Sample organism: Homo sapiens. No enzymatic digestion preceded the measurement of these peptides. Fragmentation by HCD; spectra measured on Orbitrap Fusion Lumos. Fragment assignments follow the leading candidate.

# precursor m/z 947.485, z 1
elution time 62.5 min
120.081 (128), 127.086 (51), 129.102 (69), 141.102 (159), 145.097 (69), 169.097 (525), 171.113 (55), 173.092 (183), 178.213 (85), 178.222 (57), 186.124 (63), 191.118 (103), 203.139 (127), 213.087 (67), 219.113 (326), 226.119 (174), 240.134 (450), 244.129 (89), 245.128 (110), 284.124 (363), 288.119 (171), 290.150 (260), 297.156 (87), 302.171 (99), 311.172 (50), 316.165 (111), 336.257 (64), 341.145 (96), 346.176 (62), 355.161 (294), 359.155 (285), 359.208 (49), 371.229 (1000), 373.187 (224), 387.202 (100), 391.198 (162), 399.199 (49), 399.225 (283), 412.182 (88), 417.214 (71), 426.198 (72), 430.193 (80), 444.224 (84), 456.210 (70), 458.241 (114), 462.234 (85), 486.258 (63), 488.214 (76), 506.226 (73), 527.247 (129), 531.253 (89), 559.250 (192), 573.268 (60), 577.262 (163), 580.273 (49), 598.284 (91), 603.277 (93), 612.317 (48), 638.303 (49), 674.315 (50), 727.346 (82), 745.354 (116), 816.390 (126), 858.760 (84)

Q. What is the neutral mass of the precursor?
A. Multiplying (m/z − 1.00728) by 1 gives a neutral mass of 946.478 Da.

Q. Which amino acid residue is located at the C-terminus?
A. Residue: leucine or isoleucine (L/I).

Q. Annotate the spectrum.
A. y_4 = 371.23 | internal-PAA = 240.13 | internal-ADP = 284.12 | b_2 = 219.11 | internal-ADPA = 355.16 | internal-ATAD = 359.16 | b_3 = 290.15 | b_6-H2O = 559.25 | internal-AAT-H2O = 226.12 | internal-TAD = 288.12 | b_6 = 577.26 | b_4 = 391.20 | F immonium = 120.08 | y_2 = 203.14 | b_9 = 816.39 | b_8 = 745.35 | a_2 = 191.12 | internal-AAT = 244.13 | b_5 = 462.23 | b_5-H2O = 444.22 | b_8-H2O = 727.35 | y_5 = 486.26 | b_7 = 674.32

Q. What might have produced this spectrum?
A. FAATADPAAL
Confidence: near certain, 99%

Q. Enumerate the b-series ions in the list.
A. b2, b3, b4, b5, b6, b7, b8 and b9.

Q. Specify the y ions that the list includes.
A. y2, y4 and y5.

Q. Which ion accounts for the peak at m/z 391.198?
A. Identity of m/z 391.198: b_4 - the first 4 residues (FAAT), charge 1+.